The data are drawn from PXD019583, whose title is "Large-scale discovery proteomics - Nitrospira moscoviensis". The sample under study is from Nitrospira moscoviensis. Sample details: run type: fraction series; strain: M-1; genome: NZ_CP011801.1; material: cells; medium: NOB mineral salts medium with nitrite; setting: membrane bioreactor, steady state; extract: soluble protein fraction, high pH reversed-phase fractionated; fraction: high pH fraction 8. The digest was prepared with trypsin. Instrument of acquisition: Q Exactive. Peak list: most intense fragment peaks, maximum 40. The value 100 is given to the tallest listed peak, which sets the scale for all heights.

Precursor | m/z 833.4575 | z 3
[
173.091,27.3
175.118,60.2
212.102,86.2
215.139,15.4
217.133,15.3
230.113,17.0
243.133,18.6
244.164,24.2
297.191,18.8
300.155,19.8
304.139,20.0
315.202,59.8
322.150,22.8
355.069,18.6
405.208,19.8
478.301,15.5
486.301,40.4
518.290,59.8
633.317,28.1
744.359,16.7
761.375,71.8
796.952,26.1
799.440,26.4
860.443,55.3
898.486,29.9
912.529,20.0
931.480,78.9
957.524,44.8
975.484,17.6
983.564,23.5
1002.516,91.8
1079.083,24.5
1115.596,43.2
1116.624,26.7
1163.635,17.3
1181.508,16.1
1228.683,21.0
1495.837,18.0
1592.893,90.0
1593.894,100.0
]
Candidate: ATGIELPSHPGPLLLAAVQDITER 0.99
Monoisotopic mass: 2497.3540 Da
Precursor mass error: -1.3 ppm
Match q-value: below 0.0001
Organism: Nitrospira moscoviensis
Assignments: b2 (173.091); y1 (175.118); b3-H2O (212.102); internal-IT (215.139); b3 (230.113); internal-IE (243.133); internal-GIE (300.155); internal-PSH-H2O (304.139); internal-PSH (322.150); y3 (405.208); internal-PGPLL (478.301); y4 (518.290); y5 (633.317); y6 (761.375); y15++ (796.952); y7 (860.443); y8 (931.480); y18++ (957.524); y9 (1002.516); y10 (1115.596); y22++ (1163.635); y11 (1228.683); y14 (1495.837); y15 (1592.893); y15 isotope (1593.894)